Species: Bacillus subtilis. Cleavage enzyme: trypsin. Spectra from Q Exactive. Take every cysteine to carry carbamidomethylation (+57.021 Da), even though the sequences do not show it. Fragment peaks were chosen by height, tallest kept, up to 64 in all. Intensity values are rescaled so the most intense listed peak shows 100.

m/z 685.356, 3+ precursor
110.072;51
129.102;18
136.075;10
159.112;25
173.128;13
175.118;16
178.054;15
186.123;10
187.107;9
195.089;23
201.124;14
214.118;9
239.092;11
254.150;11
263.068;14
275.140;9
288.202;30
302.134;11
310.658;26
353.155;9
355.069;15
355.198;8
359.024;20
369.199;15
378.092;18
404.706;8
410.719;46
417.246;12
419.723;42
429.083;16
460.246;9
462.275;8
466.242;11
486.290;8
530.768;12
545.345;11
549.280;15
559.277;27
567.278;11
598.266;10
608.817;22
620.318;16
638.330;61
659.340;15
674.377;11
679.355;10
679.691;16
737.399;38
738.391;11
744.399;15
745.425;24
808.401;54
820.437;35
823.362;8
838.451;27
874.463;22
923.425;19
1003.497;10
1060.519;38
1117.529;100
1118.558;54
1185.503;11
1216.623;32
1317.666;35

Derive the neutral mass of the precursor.
2053.046 Da, from (m/z − 1.00728) × 3.

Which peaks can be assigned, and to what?
mz,ion
110.07,immonium H
173.13,int. VT-CO
175.12,y1
195.09,b2
201.12,int. VT
214.12,int. VGG
275.14,b6-H2O^2+
288.20,y2
310.66,b7-H2O^2+
353.16,b4
369.20,b8^2+
410.72,b9-H2O^2+
417.25,y3
419.72,b9^2+
460.25,b10-H2O^2+
466.24,b5
530.77,y9^2+
545.35,y4
549.28,b6-H2O
559.28,y10^2+
567.28,b6
608.82,y11^2+
620.32,b7-H2O
638.33,b7
659.34,y12^2+
674.38,y5
679.36,precursor-H2O^3+
679.69,precursor-NH3^3+
737.40,b8
744.40,y14^2+
745.43,y6
820.44,b9-H2O
838.45,b9
874.46,y7
1003.50,y8
1060.52,y9
1117.53,y10
1216.62,y11
1317.67,y12

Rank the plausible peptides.
HGGTITAVTVGGEEAEKELR
Reliability: confident, 99%
Alternatives: none found
Another precursor seems to contribute: SVDM[+15.9949]DPIFM[+15.9949]ER/2 at m/z 686.30, with b2 187.11, b3 302.13, y4 598.27, y6 808.40, y7 923.43